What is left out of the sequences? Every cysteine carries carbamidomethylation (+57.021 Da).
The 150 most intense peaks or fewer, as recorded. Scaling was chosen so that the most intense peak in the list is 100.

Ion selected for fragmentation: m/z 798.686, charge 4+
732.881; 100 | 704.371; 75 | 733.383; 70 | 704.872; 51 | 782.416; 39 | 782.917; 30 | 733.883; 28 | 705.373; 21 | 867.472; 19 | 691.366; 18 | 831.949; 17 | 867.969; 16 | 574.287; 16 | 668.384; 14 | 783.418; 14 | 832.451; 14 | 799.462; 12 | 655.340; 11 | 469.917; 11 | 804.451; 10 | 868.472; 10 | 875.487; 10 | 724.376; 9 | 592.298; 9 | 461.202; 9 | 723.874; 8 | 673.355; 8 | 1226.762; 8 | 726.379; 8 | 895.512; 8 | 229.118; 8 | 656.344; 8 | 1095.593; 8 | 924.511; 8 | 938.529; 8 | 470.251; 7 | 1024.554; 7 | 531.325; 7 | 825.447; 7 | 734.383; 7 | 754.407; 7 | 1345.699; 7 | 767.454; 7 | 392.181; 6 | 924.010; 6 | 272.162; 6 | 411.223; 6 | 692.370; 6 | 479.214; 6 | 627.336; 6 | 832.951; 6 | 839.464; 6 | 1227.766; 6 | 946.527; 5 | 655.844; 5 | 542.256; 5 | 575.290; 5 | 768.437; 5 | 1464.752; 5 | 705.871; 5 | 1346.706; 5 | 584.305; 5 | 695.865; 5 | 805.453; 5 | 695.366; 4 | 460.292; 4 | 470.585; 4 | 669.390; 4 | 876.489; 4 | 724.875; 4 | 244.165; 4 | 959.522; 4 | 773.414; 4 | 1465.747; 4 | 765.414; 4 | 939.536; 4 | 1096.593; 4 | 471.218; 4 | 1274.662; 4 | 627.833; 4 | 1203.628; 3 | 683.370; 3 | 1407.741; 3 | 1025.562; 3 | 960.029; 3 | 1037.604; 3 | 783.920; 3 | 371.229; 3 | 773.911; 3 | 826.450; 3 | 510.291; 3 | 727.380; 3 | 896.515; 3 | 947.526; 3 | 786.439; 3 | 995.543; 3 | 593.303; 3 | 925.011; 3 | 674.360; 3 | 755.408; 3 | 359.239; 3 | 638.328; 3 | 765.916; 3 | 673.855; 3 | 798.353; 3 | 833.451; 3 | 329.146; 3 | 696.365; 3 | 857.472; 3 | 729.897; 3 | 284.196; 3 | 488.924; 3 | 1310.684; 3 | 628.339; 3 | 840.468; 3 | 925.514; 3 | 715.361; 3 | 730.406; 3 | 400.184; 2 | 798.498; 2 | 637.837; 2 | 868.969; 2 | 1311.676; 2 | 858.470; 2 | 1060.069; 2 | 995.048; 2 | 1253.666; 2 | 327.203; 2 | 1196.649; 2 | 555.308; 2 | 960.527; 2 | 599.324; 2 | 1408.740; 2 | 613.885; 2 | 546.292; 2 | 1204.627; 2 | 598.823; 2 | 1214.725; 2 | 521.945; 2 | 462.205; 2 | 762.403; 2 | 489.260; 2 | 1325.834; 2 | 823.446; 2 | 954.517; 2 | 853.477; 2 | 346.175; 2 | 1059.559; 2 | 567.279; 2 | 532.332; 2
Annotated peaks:
- y3, 359.239
- y4, 460.292
- y5, 531.325
- y6, 668.384
- y7, 767.454
- y8, 895.512
- y9, 1024.554
- y10, 1095.593
- y11, 1196.649
- y11^2+, 598.823
- y12, 1253.666
- y12^2+, 627.336
- y13, 1310.684
- y14, 1407.741
- y14^2+, 704.371
- y14^3+, 469.917
- y15, 1464.752
- y15^2+, 732.881
- y15^3+, 488.924
- y16^2+, 782.416
- y16^3+, 521.945
- y17^2+, 831.949
- y18^2+, 867.472
- y19^2+, 924.010
- y20^2+, 959.522
- y21^2+, 995.048
- b2, 229.118
- b3, 392.181
- b4, 479.214
- b5, 592.298
- b6, 691.366
- b7, 804.451
- b8, 875.487
- b9, 946.527
- b11, 1203.628
- b12, 1274.662
- b13, 1345.699
- y14-H2O^2+, 695.366
- y15-H2O^2+, 723.874
- y16-H2O^2+, 773.414
- b4-H2O, 461.202
- b5-H2O, 574.287
- b6-H2O, 673.355
- b7-H2O, 786.439
- b8-H2O, 857.472
- int VLA, 284.196
- int AAIA, 327.203
- int AQE, 329.146
- int AAQE, 400.184
- b4-H2O iso1, 462.205
- y14^3+ iso1, 470.251
- y14^3+ iso2, 470.585
- y15^3+ iso1, 489.260
- y5 iso1, 532.332
- b5-H2O iso1, 575.290
- b5 iso1, 593.303
- y11^2+ iso1, 599.324
- y12^2+ iso1, 627.833
- y12^2+ iso2, 628.339
- y6 iso1, 669.390
- b6-H2O iso1, 674.360
- b6 iso1, 692.370
- y14-H2O^2+ iso1, 695.865
- y14-H2O^2+ iso2, 696.365
- y14^2+ iso1, 704.872
- y14^2+ iso2, 705.373
- y14^2+ iso3, 705.871
- y15-H2O^2+ iso1, 724.376
- y15-H2O^2+ iso2, 724.875
- y15^2+ iso1, 733.383
- y15^2+ iso2, 733.883
- y15^2+ iso3, 734.383
- y16-H2O^2+ iso1, 773.911
- y16^2+ iso1, 782.917
- y16^2+ iso2, 783.418
- y16^2+ iso3, 783.920
- b7 iso1, 805.453
- y17^2+ iso1, 832.451
- y17^2+ iso2, 832.951
- y17^2+ iso3, 833.451
- b8-H2O iso1, 858.470
- y18^2+ iso1, 867.969
- y18^2+ iso2, 868.472
- y18^2+ iso3, 868.969
- b8 iso1, 876.489
- y8 iso1, 896.515
- y19^2+ iso1, 924.511
- y19^2+ iso2, 925.011
- y19^2+ iso3, 925.514
- b9 iso1, 947.526
- y20^2+ iso1, 960.029
- y20^2+ iso2, 960.527
- y21^2+ iso1, 995.543
- y9 iso1, 1025.562
- y10 iso1, 1096.593
- b11 iso1, 1204.627
- b13 iso1, 1346.706
- y14 iso1, 1408.740
- y15 iso1, 1465.747
Plausible peptides:
* DLYSLVLAAQEAAIAVVGPGGTAEQVHATALR - 0.99
Modifications: none
Calculated mass: 3190.6986 Da
Intensity explained: 82%
Measured neutral mass: 3190.715 Da
Stretches of unproven order: D1-L2, Q10-E11, A30-R32

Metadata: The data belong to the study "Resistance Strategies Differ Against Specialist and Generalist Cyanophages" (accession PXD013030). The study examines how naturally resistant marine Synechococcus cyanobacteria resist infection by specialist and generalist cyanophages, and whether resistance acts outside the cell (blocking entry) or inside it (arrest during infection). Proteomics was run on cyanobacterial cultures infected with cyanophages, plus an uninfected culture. The sample: organism: Synechococcus; treatment: cyanophage infection. Enzymatic digestion was performed using trypsin. MS instrument: Q Exactive | fragmentation: HCD.